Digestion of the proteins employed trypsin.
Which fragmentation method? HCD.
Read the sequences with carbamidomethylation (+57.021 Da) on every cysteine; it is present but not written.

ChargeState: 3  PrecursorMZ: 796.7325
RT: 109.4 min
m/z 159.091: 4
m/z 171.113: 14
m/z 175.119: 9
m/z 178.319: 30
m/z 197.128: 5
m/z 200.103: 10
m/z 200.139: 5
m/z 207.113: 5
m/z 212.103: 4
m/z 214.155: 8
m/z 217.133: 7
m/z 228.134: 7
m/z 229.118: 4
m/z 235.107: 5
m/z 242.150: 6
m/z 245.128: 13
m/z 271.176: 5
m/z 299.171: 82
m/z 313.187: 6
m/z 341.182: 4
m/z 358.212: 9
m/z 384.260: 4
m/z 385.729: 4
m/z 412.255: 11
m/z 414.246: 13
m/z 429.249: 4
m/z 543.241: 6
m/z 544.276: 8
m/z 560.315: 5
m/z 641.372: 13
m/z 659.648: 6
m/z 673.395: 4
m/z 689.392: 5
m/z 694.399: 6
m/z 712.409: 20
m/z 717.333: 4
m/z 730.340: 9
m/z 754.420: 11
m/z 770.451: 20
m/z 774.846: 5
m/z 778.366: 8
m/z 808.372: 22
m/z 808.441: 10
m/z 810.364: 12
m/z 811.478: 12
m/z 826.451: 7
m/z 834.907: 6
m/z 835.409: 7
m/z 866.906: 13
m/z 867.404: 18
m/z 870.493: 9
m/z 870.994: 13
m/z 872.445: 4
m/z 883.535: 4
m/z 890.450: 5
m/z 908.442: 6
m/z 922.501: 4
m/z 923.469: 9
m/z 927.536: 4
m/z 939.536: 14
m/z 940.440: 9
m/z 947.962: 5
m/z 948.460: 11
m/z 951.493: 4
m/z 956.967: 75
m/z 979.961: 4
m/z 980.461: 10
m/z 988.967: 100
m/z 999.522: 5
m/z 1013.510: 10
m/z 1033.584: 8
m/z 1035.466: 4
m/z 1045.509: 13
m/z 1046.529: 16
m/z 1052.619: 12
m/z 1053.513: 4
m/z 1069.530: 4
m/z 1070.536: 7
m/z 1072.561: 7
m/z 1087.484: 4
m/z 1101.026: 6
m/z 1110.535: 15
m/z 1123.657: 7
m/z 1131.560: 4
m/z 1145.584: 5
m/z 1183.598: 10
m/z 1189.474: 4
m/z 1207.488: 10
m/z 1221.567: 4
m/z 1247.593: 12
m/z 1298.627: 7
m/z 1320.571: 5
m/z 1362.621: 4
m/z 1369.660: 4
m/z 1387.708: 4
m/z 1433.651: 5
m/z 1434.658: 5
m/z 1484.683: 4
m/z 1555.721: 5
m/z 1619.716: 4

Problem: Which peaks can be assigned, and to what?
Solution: 171.11 is b2, 175.12 is y1, 271.18 is a3, 299.17 is b3, 313.19 is AQL internal, 358.21 is LPF internal, 384.26 is a4, 412.26 is b4, 429.25 is PFIA internal, 544.28 is PFIAD internal, 717.33 is y13^2, 774.85 is y14^2, 778.37 is y15-CH4SO^2, 810.36 is y15^2, 826.45 is y8-CH4SO, 834.91 is y16-CH4SO^2, 835.41 is b16^2, 866.91 is y16^2, 867.40 is y16^2 iso1, 890.45 is y8, 908.44 is y17-CH4SO^2, 940.44 is y17^2, 956.97 is y18-CH4SO^2, 979.96 is y18-H2O^2, 980.46 is y18-NH3^2, 988.97 is y18^2, 1013.51 is y19-CH4SO^2, 1045.51 is y19^2, 1053.51 is y9, 1101.03 is y20-NH3^2, 1110.54 is y10, 1183.60 is y11-CH4SO, 1247.59 is y11, 1298.63 is y12-CH4SO, 1362.62 is y12, 1369.66 is y13-CH4SO, 1433.65 is y13, 1434.66 is y13 iso1, 1484.68 is y14-CH4SO, 1555.72 is y15-CH4SO, 1619.72 is y15

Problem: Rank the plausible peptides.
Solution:
* VAQLPFIADADHGYGNALNVM[Oxidation]R (prob. 99%)

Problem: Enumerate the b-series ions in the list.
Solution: b2, b3, b4 and b16.

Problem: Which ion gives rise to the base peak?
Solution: The identity of the m/z 988.967 peak is y18^2: the last 18 residues (PFIADADHGYGNALNVMR), charge 2+.

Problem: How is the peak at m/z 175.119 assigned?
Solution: m/z 175.119 is identified as y1, representing the last residue (R), charge 1+.